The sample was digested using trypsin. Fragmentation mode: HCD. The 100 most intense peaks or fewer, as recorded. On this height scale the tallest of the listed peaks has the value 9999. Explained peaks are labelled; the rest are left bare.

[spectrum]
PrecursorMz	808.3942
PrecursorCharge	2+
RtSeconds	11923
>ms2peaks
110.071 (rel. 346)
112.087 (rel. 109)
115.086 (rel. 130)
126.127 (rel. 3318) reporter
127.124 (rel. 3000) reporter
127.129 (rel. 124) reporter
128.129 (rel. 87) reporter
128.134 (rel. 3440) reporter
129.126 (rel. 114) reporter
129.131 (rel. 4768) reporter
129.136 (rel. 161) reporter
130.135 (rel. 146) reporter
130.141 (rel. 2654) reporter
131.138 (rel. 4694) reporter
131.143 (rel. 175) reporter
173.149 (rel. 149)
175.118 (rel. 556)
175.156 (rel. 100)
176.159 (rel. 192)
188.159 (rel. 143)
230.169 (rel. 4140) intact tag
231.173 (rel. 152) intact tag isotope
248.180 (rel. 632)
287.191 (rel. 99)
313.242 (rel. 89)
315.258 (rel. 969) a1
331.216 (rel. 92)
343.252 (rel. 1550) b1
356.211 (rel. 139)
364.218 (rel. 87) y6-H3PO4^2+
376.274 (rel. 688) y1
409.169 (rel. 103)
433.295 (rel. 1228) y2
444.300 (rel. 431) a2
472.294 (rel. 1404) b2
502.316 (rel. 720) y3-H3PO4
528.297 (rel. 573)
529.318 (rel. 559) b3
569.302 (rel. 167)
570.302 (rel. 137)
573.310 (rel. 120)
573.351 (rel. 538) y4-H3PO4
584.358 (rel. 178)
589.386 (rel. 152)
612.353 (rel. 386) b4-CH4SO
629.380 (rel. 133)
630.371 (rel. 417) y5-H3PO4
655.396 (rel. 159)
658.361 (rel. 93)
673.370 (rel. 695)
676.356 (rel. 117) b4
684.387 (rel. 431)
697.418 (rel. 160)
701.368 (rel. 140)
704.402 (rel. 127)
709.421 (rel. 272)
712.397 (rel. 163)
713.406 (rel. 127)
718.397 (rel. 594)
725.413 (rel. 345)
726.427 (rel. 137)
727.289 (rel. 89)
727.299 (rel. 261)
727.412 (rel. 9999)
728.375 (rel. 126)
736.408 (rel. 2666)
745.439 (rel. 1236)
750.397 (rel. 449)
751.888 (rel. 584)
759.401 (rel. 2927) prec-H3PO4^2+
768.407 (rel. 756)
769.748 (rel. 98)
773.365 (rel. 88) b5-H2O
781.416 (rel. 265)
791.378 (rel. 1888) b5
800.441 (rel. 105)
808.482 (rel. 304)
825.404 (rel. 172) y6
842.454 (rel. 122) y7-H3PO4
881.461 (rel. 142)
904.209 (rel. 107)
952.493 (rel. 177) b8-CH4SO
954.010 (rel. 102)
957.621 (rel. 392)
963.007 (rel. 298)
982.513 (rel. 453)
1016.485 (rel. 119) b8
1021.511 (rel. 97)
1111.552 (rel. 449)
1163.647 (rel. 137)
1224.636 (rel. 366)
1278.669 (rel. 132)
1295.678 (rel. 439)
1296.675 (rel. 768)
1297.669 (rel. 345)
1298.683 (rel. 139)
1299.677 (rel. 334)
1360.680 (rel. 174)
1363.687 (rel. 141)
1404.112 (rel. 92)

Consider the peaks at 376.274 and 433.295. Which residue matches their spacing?
Delta = 57.021; match: glycine (G) (residue mass 57.021).

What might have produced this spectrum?
[+229.1629]-LEGM[+15.9949]DPGAS[+79.9663]GK[+229.1629] (confident)

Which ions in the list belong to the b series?
b1, b2, b3, b4, b5 and b8.

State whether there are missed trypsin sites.
None were missed.